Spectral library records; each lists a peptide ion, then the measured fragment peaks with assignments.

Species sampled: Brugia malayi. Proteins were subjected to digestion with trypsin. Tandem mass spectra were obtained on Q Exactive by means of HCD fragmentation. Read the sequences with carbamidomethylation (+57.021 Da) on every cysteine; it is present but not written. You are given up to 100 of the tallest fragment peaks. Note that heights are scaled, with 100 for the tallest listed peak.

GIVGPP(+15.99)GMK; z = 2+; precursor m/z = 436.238
<peaks>
peak 101.071 5;
peak 102.055 2;
peak 104.053 4 "imm M";
peak 110.071 9;
peak 111.055 2;
peak 112.087 3;
peak 113.071 4;
peak 114.055 2;
peak 115.086 4;
peak 116.070 3;
peak 120.080 9;
peak 127.086 24 "internal-GP-CO";
peak 129.065 2;
peak 129.102 14 "y1-H2O";
peak 130.086 9 "y1-NH3";
peak 136.075 7;
peak 141.102 2;
peak 143.081 6 "internal-P(+15.99)G-CO";
peak 143.117 100 "a2";
peak 144.076 3;
peak 145.096 2;
peak 147.112 9 "y1";
peak 152.070 2;
peak 155.081 11 "internal-GP";
peak 155.117 4;
peak 156.076 4;
peak 157.096 5 "internal-VG";
peak 158.092 5;
peak 165.101 3;
peak 167.081 2;
peak 167.092 2;
peak 169.133 3;
peak 171.076 18 "internal-P(+15.99)G";
peak 171.112 26 "b2";
peak 173.091 2;
peak 173.128 3;
peak 175.118 15;
peak 177.122 3;
peak 181.096 2;
peak 183.112 3 "internal-PP(+15.99)-CO";
peak 184.143 4;
peak 185.128 2;
peak 185.164 2;
peak 187.143 4;
peak 193.096 3;
peak 197.128 4;
peak 200.102 2;
peak 201.122 2;
peak 211.107 4 "internal-PP(+15.99)";
peak 212.138 6;
peak 215.138 2;
peak 222.123 2;
peak 225.159 3;
peak 226.117 3;
peak 228.097 2;
peak 228.133 3;
peak 240.133 4;
peak 250.117 5;
peak 252.133 2;
peak 259.139 6;
peak 268.128 5 "internal-GPP(+15.99)";
peak 270.180 3 "b3";
peak 273.140 7 "y5(2+)";
peak 274.120 2;
peak 276.166 4;
peak 278.151 7 "y2";
peak 292.139 3;
peak 295.175 4;
peak 296.159 2;
peak 302.115 4 "internal-P(+15.99)GM";
peak 313.185 2;
peak 320.126 4;
peak 323.169 4;
peak 325.149 5 "internal-GPP(+15.99)G";
peak 330.175 2;
peak 335.173 5 "y3";
peak 341.180 5;
peak 347.202 8;
peak 351.185 4 "y7(2+)";
peak 363.175 2;
peak 371.173 4;
peak 380.190 7;
peak 398.735 3;
peak 399.168 2 "internal-PP(+15.99)GM";
peak 399.226 8;
peak 417.178 8;
peak 418.238 28;
peak 430.209 3 "y4-H2O";
peak 444.279 2;
peak 448.220 24 "y4";
peak 456.188 6;
peak 527.262 8;
peak 531.323 11;
peak 545.273 32 "y5";
peak 555.257 2;
peak 584.283 3;
peak 602.293 55 "y6";
peak 632.370 9;
peak 701.361 39 "y7";
peak 758.412 3
</peaks>
Est. probability: 90%
Close rivals: GIVGPPGM(+15.99)K, probability 5%